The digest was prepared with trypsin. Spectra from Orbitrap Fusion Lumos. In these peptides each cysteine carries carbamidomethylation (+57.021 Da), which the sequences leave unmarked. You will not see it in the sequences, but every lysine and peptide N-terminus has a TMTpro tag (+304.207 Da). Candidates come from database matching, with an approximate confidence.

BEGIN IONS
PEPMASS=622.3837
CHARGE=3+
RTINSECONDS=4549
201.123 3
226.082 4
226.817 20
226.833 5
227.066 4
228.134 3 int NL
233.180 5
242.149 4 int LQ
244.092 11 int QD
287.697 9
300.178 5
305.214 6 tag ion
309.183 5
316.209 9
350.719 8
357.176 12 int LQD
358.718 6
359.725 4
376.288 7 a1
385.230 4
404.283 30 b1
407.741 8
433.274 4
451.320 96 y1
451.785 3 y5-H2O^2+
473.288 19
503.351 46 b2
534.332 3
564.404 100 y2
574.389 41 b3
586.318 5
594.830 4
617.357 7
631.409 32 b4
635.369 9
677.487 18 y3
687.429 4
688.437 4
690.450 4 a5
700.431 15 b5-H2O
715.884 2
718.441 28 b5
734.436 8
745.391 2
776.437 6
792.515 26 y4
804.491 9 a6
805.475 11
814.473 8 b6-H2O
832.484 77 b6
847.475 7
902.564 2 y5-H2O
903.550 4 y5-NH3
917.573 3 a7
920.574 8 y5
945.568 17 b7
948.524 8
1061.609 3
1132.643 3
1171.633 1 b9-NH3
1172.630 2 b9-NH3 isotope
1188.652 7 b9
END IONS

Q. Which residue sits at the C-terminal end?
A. K, lysine.

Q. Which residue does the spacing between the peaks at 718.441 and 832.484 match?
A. The distance between the peaks is 114.043, which fits the residue mass of asparagine (N), 114.043.

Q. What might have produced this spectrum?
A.
1. VVAGSNLQDIIK (0.99)

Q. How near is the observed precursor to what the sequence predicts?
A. We calculate m/z 622.3832, so the error is +0.7 ppm.

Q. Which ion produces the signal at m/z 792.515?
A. What appears at m/z 792.515 is y4, namely the last 4 residues (DIIK), charge 1+.

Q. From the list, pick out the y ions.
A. y1, y2, y3, y4 and y5.

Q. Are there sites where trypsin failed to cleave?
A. There are none.